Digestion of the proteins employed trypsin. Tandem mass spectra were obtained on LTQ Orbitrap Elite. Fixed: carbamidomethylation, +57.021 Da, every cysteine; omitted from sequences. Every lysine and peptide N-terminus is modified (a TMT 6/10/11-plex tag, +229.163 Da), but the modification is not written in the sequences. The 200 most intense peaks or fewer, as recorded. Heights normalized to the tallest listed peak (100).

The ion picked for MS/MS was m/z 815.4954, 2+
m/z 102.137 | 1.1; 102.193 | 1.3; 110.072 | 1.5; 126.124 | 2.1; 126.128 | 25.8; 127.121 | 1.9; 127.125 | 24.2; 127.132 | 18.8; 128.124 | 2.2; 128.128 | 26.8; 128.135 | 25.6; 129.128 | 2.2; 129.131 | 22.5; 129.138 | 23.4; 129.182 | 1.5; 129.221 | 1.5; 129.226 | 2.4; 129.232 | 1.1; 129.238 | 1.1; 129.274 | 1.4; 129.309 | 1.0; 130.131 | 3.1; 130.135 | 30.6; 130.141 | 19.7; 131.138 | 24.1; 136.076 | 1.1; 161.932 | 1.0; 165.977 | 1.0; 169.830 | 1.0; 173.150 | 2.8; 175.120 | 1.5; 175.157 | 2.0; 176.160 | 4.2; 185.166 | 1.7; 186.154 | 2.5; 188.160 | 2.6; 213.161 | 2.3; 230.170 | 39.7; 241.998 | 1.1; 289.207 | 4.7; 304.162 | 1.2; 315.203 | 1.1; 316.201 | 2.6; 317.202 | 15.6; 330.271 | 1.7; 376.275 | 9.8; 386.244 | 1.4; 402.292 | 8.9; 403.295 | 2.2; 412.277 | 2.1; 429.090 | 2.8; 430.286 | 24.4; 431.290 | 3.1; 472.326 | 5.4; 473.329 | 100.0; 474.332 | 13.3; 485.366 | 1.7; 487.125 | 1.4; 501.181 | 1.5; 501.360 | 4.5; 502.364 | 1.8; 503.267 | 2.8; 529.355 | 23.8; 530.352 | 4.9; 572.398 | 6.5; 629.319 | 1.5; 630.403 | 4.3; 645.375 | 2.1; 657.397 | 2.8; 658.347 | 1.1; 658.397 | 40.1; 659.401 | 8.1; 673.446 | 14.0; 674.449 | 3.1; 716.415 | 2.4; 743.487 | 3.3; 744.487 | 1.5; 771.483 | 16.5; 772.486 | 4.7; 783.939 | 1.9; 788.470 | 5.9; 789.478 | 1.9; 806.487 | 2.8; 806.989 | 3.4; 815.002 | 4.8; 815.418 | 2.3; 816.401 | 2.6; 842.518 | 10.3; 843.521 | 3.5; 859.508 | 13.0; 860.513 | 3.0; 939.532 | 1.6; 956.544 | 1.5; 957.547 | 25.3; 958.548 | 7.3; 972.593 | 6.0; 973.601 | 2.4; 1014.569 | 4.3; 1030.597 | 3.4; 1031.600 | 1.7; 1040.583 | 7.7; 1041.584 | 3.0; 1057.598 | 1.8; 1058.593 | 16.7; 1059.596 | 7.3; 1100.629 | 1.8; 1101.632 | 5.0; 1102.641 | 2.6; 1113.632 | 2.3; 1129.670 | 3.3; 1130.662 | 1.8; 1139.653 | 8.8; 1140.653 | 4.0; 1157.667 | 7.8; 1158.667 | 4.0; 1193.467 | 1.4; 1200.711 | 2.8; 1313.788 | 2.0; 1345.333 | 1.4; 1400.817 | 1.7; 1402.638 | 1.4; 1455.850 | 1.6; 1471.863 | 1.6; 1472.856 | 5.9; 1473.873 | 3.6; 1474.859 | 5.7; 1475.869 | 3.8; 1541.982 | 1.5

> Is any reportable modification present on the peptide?
No modifications to list.

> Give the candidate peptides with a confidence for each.
SLVEIADTVPK
Est. probability: 99%
Alternatives: n/a

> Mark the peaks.
473.329 y2; 658.397 b4; 230.170 cleaved tag; 130.135 tag reporter; 128.128 tag reporter; 126.128 tag reporter; 128.135 tag reporter; 957.547 b7; 430.286 b2; 127.125 tag reporter; 131.138 tag reporter; 529.355 b3; 129.138 tag reporter; 129.131 tag reporter; 130.141 tag reporter; 127.132 tag reporter; 1058.593 b8; 771.483 b5; 317.202 b1; 673.446 y4; 474.332 y2 isotope; 859.508 y6; 842.518 b6; 376.275 y1; 402.292 a2; 1139.653 b9-H2O; 659.401 b4 isotope; 1157.667 b9; 1040.583 b8-H2O; 958.548 b7 isotope; 1059.596 b8 isotope; 572.398 y3; 972.593 y7; 788.470 y5; 1101.632 y8; 772.486 b5 isotope; 289.207 a1; 501.360 a3; 630.403 a4; 1140.653 b9-H2O isotope; 1158.667 b9 isotope; 843.521 b6 isotope; 806.989 p-NH3 2+; 1030.597 a8; 1129.670 a9; 743.487 a5; 674.449 y4 isotope; 130.131 tag reporter; 431.290 b2 isotope; 860.513 y6 isotope; 1041.584 b8-H2O isotope; 1200.711 y9; 806.487 p-H2O 2+; 657.397 y10 2+; 1102.641 y8 isotope; 973.601 y7 isotope; 213.161 int. LV; 403.295 a2 isotope; 129.128 tag reporter; 128.124 tag reporter; 126.124 tag reporter; 412.277 b2-H2O; 1313.788 y10; 127.121 tag reporter; 789.478 y5 isotope; 502.364 a3 isotope; 1031.600 a8 isotope; 185.166 int. LV-CO; 939.532 b7-H2O; 744.487 a5 isotope

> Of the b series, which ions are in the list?
b1, b2, b3, b4, b5, b6, b7, b8 and b9.

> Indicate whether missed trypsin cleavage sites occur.
No site was missed.

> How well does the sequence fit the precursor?
Taking 815.4950 as the calculated m/z, the error equals +0.5 ppm.